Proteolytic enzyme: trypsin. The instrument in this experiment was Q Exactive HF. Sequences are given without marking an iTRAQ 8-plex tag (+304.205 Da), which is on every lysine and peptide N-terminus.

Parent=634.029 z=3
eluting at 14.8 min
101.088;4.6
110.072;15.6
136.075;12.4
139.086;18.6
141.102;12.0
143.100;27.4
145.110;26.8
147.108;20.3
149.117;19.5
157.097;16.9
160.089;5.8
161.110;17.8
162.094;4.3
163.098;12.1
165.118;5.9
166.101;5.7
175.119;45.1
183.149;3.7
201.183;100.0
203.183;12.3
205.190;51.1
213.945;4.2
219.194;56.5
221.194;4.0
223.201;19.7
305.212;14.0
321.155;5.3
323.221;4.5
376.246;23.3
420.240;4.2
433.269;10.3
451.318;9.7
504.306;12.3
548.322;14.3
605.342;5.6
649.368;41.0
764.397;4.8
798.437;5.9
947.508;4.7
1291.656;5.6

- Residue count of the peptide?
  Residues: 12.

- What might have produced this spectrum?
  1) AGAAEKDTPLYR, probability 99%

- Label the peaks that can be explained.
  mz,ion
136.075,immonium Y
175.119,y1
305.212,tag ion
321.155,y2-NH3
376.246,b1
433.269,b2
504.306,b3
548.322,y4
649.368,y5
764.397,y6